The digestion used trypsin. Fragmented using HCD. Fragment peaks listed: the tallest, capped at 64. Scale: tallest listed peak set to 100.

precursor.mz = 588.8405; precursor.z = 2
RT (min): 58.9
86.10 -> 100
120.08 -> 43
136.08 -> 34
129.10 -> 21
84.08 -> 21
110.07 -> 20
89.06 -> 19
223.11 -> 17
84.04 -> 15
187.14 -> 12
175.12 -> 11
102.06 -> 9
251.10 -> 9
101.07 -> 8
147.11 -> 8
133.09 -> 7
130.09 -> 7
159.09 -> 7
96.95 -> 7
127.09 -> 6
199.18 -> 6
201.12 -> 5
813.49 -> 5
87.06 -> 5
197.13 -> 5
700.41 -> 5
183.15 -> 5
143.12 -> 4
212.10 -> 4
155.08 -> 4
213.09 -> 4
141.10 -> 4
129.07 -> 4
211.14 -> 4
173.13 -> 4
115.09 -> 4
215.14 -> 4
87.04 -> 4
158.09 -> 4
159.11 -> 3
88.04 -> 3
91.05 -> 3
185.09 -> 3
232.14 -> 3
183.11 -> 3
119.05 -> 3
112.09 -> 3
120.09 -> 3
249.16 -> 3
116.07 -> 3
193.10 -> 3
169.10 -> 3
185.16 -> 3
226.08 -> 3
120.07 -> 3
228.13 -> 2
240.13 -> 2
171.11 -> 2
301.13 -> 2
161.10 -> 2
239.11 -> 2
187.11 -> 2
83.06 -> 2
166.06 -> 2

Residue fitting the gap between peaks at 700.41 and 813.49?
A difference of 113.08 is observed; it matches leucine or isoleucine (L/I), residue mass 113.08.

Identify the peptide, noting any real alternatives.
SYILNQLLGR, near certain, 98%

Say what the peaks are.
86.10: Imm-L/I; 136.08: Imm-Y; 223.11: a2+; 84.04: Imm-Q-NH3; 175.12: y1+; 251.10: b2+; 101.07: Imm-Q; 813.49: y7+; 87.06: Imm-N; 700.41: y6+; 158.09: y1-NH3+; 232.14: y2+; 112.09: Imm-R-NH3